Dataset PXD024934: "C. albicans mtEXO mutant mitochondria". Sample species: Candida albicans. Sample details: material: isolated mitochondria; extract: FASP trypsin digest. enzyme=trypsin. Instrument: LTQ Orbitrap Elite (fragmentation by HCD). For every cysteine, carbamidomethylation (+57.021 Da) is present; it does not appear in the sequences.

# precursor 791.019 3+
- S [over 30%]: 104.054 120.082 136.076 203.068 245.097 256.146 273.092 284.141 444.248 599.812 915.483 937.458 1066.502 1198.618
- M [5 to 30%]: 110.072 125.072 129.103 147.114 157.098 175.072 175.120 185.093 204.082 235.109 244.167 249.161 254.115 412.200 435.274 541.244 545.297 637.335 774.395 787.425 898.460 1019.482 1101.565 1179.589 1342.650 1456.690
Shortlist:
1. SDMPSSYFNYIEYHSDFIR: 99%
Modified residues: none; Chemical formula: C108H147N25O34S; Share of listed intensity explained: 46%; Backbone bonds with an ion: 11 of 18; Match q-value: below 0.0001
What each peak is: 104.054 (immonium M), 110.072 (immonium H), 120.082 (immonium F), 136.076 (immonium Y), 157.098 (internal PS-CO), 175.072 (a2), 175.120 (y1), 185.093 (internal PS), 203.068 (b2), 435.274 (y3), 637.335 (y5), 774.395 (y6), 937.458 (y7), 1019.482 (y16(2+)), 1066.502 (y8), 1179.589 (y9), 1342.650 (y10), 1456.690 (y11)